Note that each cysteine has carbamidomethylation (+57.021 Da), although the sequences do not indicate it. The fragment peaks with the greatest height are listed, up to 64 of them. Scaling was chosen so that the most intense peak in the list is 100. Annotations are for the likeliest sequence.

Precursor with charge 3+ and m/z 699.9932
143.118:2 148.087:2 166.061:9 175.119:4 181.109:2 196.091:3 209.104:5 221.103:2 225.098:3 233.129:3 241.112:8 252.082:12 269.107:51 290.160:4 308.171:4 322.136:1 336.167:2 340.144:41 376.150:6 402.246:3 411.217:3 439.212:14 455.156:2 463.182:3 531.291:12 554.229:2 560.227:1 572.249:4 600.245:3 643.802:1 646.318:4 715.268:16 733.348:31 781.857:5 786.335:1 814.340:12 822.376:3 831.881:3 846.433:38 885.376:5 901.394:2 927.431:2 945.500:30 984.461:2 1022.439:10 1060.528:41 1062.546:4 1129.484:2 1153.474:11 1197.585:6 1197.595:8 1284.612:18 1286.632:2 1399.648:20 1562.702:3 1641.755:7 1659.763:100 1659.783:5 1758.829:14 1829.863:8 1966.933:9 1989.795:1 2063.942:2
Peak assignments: y_1 at 175.119 | internal HA-28 at 181.109 | internal HA at 209.104 | internal SH at 225.098 | a_2 at 241.112 | b_2 at 269.107 | internal HAV at 308.171 | b_3-18 at 322.136 | b_3 at 340.144 | internal PYD at 376.150 | y_3 at 402.246 | a_4 at 411.217 | b_4 at 439.212 | internal DSHD at 455.156 | internal PYDS at 463.182 | y_4 at 531.291 | internal PYDSH at 600.245 | y_5 at 646.318 | internal PYDSHD at 715.268 | y_6 at 733.348 | y_13(2+) at 781.857 | y_7 at 846.433 | b_8 at 901.394 | y_8 at 945.500 | y_9 at 1060.528 | b_10 at 1153.474 | y_10 at 1197.585 | y_11 at 1284.612 | y_12 at 1399.648 | y_13 at 1562.702 | y_14-18 at 1641.755 | y_14 at 1659.763 | y_15 at 1758.829 | y_16 at 1829.863 | y_17 at 1966.933
Best hit: MHAVPYDSHDVLSDENLR
Estimated probability: 99%
Modifications: none | Precursor error: -0.4 ppm | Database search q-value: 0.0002 | Neutral mass: 2096.958 Da

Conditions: The study covers Spodoptera frugiperda and Trichoplusia ni. Recorded for this sample: strain: High Five; material: cells; extract: tryptic peptides, high pH reversed-phase prefractionated; method: MaxQuant Andromeda peak list, HCD FTMS. Proteins were cut into peptides with trypsin. The peak lists were processed by MaxQuant, which moves fragments of known charge to their 1+ m/z.